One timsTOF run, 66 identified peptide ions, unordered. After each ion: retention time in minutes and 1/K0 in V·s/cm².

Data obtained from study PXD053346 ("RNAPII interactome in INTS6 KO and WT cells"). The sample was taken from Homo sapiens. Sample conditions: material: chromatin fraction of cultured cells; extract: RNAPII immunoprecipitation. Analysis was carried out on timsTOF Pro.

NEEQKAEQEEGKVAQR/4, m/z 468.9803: 9.8 min, 1/K0 0.734
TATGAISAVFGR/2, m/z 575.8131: 27.1 min, 1/K0 0.875
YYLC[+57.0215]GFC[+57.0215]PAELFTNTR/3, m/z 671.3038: 41.8 min, 1/K0 0.902
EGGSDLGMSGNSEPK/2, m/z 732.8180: 12.3 min, 1/K0 0.960
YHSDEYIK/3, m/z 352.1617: 9.4 min, 1/K0 0.695
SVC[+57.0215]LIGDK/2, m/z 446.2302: 16.5 min, 1/K0 0.767
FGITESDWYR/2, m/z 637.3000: 29.4 min, 1/K0 0.913
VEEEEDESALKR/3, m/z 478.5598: 9.7 min, 1/K0 0.768
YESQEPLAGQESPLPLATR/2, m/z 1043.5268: 28.3 min, 1/K0 1.159
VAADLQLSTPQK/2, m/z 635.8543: 18.7 min, 1/K0 0.906
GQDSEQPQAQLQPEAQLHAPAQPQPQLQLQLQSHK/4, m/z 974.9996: 26.0 min, 1/K0 0.957
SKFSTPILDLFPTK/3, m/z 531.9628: 36.3 min, 1/K0 0.775
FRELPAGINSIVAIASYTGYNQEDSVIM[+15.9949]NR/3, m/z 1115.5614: 41.4 min, 1/K0 1.071
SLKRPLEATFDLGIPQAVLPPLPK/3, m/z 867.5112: 38.6 min, 1/K0 0.982
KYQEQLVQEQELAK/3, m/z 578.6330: 16.6 min, 1/K0 0.831
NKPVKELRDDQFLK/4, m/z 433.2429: 14.2 min, 1/K0 0.725
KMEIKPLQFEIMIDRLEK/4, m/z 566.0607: 34.5 min, 1/K0 0.851
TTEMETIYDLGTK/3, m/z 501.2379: 28.3 min, 1/K0 0.778
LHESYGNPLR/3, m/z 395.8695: 13.7 min, 1/K0 0.726
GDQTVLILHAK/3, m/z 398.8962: 18.9 min, 1/K0 0.733
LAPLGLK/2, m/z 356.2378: 20.7 min, 1/K0 0.709
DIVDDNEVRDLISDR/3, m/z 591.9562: 31.0 min, 1/K0 0.837
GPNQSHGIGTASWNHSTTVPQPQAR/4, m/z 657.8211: 16.0 min, 1/K0 0.873
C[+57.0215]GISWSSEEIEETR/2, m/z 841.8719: 25.2 min, 1/K0 1.022
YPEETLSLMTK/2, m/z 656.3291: 26.2 min, 1/K0 0.933
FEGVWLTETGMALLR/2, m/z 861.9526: 42.8 min, 1/K0 1.071
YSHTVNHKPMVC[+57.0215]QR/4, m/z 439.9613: 6.8 min, 1/K0 0.753
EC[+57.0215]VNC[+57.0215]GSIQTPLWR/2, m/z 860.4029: 27.7 min, 1/K0 1.039
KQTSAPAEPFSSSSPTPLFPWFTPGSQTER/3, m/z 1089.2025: 39.5 min, 1/K0 1.034
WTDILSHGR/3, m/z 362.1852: 19.0 min, 1/K0 0.712
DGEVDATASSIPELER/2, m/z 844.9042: 25.3 min, 1/K0 1.039
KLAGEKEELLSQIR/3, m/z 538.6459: 18.9 min, 1/K0 0.856
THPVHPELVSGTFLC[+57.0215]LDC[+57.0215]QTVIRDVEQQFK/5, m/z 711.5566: 41.1 min, 1/K0 0.915
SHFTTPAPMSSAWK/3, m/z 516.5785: 21.6 min, 1/K0 0.767
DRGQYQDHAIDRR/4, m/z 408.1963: 7.0 min, 1/K0 0.679
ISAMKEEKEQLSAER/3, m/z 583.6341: 11.7 min, 1/K0 0.809
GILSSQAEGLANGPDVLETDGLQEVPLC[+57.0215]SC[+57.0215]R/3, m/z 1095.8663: 38.3 min, 1/K0 1.096
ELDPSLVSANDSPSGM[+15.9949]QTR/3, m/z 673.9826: 20.8 min, 1/K0 0.858
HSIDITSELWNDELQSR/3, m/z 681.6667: 31.7 min, 1/K0 0.843
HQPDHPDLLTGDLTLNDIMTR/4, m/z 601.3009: 33.6 min, 1/K0 0.884
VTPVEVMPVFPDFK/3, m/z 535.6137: 40.5 min, 1/K0 0.817
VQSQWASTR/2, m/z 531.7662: 11.6 min, 1/K0 0.820
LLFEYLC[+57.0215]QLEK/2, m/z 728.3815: 40.6 min, 1/K0 0.993
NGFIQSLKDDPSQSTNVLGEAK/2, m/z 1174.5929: 26.5 min, 1/K0 1.235
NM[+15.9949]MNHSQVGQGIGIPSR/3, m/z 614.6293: 16.8 min, 1/K0 0.814
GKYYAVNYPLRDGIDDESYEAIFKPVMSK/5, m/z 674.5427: 32.7 min, 1/K0 0.938
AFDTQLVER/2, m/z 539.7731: 20.5 min, 1/K0 0.863
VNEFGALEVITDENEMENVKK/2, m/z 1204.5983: 33.1 min, 1/K0 1.259
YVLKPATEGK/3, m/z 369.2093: 10.8 min, 1/K0 0.745
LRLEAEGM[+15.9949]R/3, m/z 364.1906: 11.1 min, 1/K0 0.700
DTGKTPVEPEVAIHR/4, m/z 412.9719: 15.0 min, 1/K0 0.749
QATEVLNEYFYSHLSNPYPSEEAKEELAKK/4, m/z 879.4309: 29.7 min, 1/K0 1.008
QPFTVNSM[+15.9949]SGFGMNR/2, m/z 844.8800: 24.4 min, 1/K0 1.036
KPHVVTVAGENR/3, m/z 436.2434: 7.4 min, 1/K0 0.727
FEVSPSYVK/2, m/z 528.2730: 20.2 min, 1/K0 0.854
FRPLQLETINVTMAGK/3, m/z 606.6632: 30.8 min, 1/K0 0.803
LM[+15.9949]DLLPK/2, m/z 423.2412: 21.6 min, 1/K0 0.829
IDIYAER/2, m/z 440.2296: 17.0 min, 1/K0 0.770
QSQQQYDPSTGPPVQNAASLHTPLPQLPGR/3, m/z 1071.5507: 28.1 min, 1/K0 1.024
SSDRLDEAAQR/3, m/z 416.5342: 7.9 min, 1/K0 0.711
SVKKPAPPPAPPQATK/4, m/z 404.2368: 8.7 min, 1/K0 0.762
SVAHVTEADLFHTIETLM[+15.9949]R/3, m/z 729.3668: 36.2 min, 1/K0 0.884
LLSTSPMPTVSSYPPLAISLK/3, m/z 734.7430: 39.9 min, 1/K0 0.961
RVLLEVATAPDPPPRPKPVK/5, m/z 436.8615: 18.0 min, 1/K0 0.807
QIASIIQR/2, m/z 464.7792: 18.3 min, 1/K0 0.789
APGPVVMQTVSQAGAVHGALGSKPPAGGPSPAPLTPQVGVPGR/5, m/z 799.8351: 29.7 min, 1/K0 1.053